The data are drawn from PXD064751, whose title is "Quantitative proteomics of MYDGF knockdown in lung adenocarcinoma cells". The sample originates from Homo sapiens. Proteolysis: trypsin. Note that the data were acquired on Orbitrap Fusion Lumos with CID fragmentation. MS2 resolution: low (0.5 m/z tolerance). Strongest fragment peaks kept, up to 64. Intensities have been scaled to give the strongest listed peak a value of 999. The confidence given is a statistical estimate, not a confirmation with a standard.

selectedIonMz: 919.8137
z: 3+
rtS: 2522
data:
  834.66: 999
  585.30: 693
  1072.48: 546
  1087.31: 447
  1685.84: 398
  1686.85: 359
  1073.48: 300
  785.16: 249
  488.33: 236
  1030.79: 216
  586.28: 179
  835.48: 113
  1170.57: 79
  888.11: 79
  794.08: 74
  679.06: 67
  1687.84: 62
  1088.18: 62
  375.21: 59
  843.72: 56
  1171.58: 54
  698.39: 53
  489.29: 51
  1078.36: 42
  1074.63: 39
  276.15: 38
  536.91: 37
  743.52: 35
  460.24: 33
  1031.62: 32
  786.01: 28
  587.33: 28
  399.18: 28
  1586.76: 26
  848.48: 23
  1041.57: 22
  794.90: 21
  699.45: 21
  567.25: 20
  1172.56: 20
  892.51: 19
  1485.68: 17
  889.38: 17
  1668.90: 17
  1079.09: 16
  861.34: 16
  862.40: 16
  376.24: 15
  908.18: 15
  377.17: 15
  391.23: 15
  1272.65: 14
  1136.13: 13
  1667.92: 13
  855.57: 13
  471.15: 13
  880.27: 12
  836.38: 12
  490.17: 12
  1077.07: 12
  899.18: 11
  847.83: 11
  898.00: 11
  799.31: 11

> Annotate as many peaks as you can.
276.15 is y2 +TR, 585.30 is y5 +PPD, 698.39 is y6 +L, 1072.48 is y9 +PNY, 536.91 is y9++, 1272.65 is y11 +TV, 587.33 is b3 +(tmt)-M(ox)PI, 1041.57 is b7, 1170.57 is b8 +E, 743.52 is b10++ +WE, 1586.76 is b11 +T, 794.08 is b11++, 1685.84 is b12 +V, 1030.79 is b15++ +PNY, 1087.31 is b16++ +L, 567.25 is y5-H2O, 834.66 is b12-H2O++, 488.33 is y4 or y8++, 785.16 is b11-H2O++ or y13-H2O++, 699.45 is y6 iso1, 1073.48 is y9 iso1, 1686.85 is b12 iso1

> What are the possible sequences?
(tmt)-M(ox)PIINNLEWETVPNYLPPDTR, secure, 99%

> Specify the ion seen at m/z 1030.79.
The peak at m/z 1030.79 is the ion b15++, which here means the first 15 residues (MPIINNLEWETVPNY), charge 2+.